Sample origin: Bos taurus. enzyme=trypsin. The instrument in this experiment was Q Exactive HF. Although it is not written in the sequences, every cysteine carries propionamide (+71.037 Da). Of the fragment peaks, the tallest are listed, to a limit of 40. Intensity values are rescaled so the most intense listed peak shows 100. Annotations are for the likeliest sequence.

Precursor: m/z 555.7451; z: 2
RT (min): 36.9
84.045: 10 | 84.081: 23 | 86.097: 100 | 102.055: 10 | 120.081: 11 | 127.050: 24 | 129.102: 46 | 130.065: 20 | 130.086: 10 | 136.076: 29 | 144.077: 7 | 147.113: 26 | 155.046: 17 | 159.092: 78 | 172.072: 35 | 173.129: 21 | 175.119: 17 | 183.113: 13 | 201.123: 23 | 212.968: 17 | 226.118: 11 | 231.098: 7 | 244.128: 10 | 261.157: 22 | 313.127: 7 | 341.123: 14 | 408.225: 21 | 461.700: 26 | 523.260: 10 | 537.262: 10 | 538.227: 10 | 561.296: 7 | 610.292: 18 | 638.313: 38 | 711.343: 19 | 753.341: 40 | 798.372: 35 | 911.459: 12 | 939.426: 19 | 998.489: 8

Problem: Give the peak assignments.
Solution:
- 84.045: immonium E-H2O
- 84.081: immonium K-NH3
- 102.055: immonium E
- 120.081: immonium F
- 129.102: y(1)-H2O
- 130.086: y(1)-NH3
- 144.077: a(2)
- 147.113: y(1)
- 155.046: b(2)-NH3
- 159.092: immonium W
- 172.072: b(2)
- 231.098: int(TE)
- 244.128: y(2)-NH3
- 261.157: y(2)
- 341.123: b(3)-NH3
- 408.225: y(3)
- 461.700: y(7)-NH3^2
- 537.262: y(4)
- 638.313: y(5)
- 753.341: y(6)
- 939.426: y(7)

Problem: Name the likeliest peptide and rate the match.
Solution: GNWDTEFNK
Chance of being right: 99%
Likely co-fragmented peptide: ISISTSGGSFR (2+), giving y(1) 175.119, b(2) 201.123, y(5) 523.260, y(6) 610.292, y(7) 711.343, y(8) 798.372, y(9) 911.459, y(10) 998.489